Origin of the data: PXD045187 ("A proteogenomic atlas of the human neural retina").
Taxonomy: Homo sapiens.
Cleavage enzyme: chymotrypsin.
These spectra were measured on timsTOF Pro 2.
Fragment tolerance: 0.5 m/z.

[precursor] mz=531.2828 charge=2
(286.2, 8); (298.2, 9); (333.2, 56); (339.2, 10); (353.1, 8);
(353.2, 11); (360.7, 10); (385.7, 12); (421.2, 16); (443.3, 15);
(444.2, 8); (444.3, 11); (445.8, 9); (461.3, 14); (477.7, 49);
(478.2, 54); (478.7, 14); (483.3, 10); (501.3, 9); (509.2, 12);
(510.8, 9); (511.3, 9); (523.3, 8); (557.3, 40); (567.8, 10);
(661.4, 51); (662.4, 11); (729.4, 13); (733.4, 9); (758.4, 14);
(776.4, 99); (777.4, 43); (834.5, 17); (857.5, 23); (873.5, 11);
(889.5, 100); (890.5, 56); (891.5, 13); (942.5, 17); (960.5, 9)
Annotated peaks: b3 (286.2), y2 (333.2), y3-H2O (443.3), y3 (461.3), y4-NH3 (557.3), y5 (661.4), y5 isotope (662.4), b7 (729.4), y6-H2O (758.4), y6 (776.4), y6 isotope (777.4), b8 (857.5), y7 (889.5), y7 isotope (890.5), y8-H2O (942.5), y8 (960.5)
Ranking: {"TALDSLQKW": "98%"}
Precursor error: -4.0 ppm | Cleavages seen: 7 of 8 | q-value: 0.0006 | From protein: Cytoplasmic dynein 1 light intermediate chain 1 (DYNC1LI1, Q9Y6G9) | Protein positions: 157-165 | Taxon: Homo sapiens | Precursor neutral mass: 1060.551 Da